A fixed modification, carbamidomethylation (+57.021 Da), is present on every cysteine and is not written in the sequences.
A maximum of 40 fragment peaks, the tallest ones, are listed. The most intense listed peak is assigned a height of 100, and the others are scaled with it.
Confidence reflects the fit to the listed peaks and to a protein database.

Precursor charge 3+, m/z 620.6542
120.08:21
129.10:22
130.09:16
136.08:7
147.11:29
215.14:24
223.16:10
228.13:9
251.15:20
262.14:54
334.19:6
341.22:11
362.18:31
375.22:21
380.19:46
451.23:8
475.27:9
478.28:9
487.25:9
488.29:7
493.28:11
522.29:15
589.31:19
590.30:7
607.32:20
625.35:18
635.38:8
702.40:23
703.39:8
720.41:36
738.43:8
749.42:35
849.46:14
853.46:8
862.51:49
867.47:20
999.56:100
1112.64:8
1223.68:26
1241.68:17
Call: EHLAKLGLYQGDISCR, more likely than not
Observed mass: 1858.941 Da
Peak assignments:
imm Y 136.08
b3-H2O+ 362.18
b7++ 375.22
b3+ 380.19
b4+ 451.23
b7+ 749.42
b8+ 862.51

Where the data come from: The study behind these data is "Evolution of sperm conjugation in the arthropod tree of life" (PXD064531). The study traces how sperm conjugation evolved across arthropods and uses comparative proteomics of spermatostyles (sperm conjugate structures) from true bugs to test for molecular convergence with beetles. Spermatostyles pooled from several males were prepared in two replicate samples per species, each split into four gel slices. Sample details: organism: Lepyronia quadrangularis; material: spermatostyles (pooled from several males); extract: SDS-PAGE gel slice, in-gel tryptic digest; fraction: gel slice 2. Digestion enzyme: trypsin. Spectrometer: Orbitrap Fusion Lumos.